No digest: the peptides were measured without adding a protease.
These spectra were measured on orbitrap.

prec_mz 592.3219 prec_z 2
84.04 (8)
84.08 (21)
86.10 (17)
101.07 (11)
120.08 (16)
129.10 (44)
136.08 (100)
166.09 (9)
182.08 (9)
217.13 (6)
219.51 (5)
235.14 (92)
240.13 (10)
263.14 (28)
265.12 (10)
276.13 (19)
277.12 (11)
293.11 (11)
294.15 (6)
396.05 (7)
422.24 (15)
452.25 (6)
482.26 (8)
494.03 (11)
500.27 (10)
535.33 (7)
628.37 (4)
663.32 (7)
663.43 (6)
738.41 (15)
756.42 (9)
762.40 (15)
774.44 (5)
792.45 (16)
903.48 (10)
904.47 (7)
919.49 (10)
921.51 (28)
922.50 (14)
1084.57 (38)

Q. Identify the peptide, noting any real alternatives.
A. VYEEKLKQF
Probability: 0.99
Alternative assignments: none in contention

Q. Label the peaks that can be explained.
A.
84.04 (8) [immonium E-H2O]
84.08 (21) [immonium K-NH3]
86.10 (17) [immonium L/I]
101.07 (11) [immonium Q]
120.08 (16) [immonium F]
129.10 (44) [n/a]
136.08 (100) [immonium Y]
166.09 (9) [y(1)+]
182.08 (9) [n/a]
217.13 (6) [n/a]
219.51 (5) [n/a]
235.14 (92) [a(2)+]
240.13 (10) [n/a]
263.14 (28) [b(2)+]
265.12 (10) [internal-YE-CO]
276.13 (19) [y(2)-H2O+]
277.12 (11) [y(2)-NH3+]
293.11 (11) [internal-YE]
294.15 (6) [y(2)+]
396.05 (7) [n/a]
422.24 (15) [y(3)+]
452.25 (6) [y(7)-H2O++]
482.26 (8) [n/a]
494.03 (11) [n/a]
500.27 (10) [internal-EEKL]
535.33 (7) [y(4)+]
628.37 (4) [n/a]
663.32 (7) [n/a]
663.43 (6) [y(5)+]
738.41 (15) [n/a]
756.42 (9) [n/a]
762.40 (15) [b(6)+]
774.44 (5) [y(6)-H2O+]
792.45 (16) [y(6)+]
903.48 (10) [y(7)-H2O+]
904.47 (7) [y(7)-NH3+]
919.49 (10) [n/a]
921.51 (28) [y(7)+]
922.50 (14) [n/a]
1084.57 (38) [y(8)+]

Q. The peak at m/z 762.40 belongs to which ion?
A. Ion: b(6)+. m/z: 762.40. Corresponds to the first 6 residues (VYEEKL), charge 1+.